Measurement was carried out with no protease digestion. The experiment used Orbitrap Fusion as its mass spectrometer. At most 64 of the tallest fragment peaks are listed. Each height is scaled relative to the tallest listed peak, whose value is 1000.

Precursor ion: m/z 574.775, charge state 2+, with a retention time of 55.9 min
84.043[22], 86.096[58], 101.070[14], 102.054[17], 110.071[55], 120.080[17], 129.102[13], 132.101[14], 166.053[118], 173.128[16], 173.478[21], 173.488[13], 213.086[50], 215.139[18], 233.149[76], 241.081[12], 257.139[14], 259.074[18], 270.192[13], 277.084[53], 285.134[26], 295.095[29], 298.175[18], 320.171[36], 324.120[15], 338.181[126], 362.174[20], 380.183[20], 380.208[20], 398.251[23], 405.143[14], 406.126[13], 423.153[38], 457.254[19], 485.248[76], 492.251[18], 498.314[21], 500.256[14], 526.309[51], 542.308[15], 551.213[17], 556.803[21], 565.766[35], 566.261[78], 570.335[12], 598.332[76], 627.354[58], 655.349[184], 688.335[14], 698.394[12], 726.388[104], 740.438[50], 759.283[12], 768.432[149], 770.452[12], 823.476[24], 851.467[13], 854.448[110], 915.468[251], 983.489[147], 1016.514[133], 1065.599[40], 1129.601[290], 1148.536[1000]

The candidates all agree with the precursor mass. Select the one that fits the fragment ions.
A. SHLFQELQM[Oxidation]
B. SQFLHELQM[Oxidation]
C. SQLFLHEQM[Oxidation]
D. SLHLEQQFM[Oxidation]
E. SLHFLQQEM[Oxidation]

E
Counting the matched b and y ions gives 5 for A, 3 for B, 5 for C, 4 for D and 11 for E.

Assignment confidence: very high
Assignments: 84.043 is immonium E-H2O, 86.096 is immonium L/I, 101.070 is immonium Q, 102.054 is immonium E, 110.071 is immonium H, 120.080 is immonium F, 166.053 is y1, 173.128 is a2, 277.084 is y2-H2O, 295.095 is y2, 320.171 is b3-H2O, 338.181 is b3, 405.143 is y3-H2O, 406.126 is y3-NH3, 423.153 is y3, 457.254 is a4, 485.248 is b4, 492.251 is b8++, 551.213 is y4, 565.766 is parent-H2O++, 566.261 is parent-NH3++, 570.335 is a5, 598.332 is b5, 698.394 is a6, 726.388 is b6, 854.448 is b7, 983.489 is b8, 1148.536 is parent